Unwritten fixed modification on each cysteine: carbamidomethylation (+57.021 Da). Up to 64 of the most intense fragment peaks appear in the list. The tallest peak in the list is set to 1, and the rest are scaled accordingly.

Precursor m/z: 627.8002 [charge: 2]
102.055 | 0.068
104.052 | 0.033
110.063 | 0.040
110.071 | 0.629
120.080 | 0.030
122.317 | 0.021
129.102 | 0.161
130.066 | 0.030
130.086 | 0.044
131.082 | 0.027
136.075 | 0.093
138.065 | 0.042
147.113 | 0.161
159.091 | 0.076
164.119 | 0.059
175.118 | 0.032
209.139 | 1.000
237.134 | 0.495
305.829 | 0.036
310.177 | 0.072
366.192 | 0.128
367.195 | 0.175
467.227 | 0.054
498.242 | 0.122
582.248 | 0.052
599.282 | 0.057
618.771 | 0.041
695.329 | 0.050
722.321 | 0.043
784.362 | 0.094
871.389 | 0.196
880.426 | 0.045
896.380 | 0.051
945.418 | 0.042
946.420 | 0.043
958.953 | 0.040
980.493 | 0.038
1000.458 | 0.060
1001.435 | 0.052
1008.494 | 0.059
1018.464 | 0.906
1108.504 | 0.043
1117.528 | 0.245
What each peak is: 147.113 y1 +K, 310.177 y2 +Y, 367.195 y3 +G, 498.242 y4 +M, 599.282 y5 +T, 784.362 y7 +AN, 871.389 y8 +S, 1018.464 y9 +F, 1117.528 y10 +V, 237.134 b2 +HV, 945.418 b9, 129.102 y1-H2O, 130.086 y1-NH3, 582.248 y5-NH3, 1000.458 y9-H2O, 1001.435 y9-NH3, 366.192 b3-H2O, 209.139 a2, 104.052 M immonium, 110.071 H immonium, 120.080 F immonium, 136.075 Y immonium, 946.420 b9 M+1
Hits:
1. HVFSANTMGYK	99%
Mods: none | Chemical formula: C56H83N15O16S | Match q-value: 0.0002

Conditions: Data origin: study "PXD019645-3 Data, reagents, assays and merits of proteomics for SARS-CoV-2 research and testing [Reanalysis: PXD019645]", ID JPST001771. Conditions of this sample: material: cells. Digest: trypsin. Measurements were performed with Orbitrap Fusion Lumos as the instrument.